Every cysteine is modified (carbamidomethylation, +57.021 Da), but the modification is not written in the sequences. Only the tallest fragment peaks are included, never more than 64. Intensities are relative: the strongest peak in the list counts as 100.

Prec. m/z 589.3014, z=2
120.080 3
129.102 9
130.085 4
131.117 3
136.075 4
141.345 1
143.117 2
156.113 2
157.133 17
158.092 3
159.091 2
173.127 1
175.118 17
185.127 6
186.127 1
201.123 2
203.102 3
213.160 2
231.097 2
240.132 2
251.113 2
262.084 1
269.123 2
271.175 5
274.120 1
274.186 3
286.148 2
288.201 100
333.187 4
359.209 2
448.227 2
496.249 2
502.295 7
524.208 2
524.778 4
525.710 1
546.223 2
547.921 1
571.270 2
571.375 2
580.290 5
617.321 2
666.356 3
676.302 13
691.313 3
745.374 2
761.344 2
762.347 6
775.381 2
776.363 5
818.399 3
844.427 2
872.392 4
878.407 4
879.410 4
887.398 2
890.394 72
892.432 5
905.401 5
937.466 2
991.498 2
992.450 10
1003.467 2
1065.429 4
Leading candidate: ERFQDVDIR
Confidence: high, 99%
Molecular formula: C50H80N16O17 | Error: -0.4 ppm | Intensity explained: 61% | Protein's organism: Caenorhabditis elegans | Observed mass: 1176.588 Da | Order not fixed by the main ion series: V6-D7
Identified fragments:
mz,ion
120.080,imm F
158.092,y1-17
175.118,y1
269.123,b2-17
271.175,y2-17
286.148,b2
288.201,y2
502.295,y4
524.778,y8^2
580.290,precursor-18^2
617.321,y5
676.302,b5
745.374,y6
872.392,b7-18
890.394,b7
1003.467,b8

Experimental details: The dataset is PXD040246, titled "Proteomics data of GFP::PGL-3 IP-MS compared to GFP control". Source organism: Caenorhabditis elegans. Sample details: material: embryos; treatment: heat stress (26 °C); extract: GFP-Trap immunoprecipitation. Proteins were digested with trypsin. Which instrument and fragmentation? Orbitrap Exploris 480 and HCD.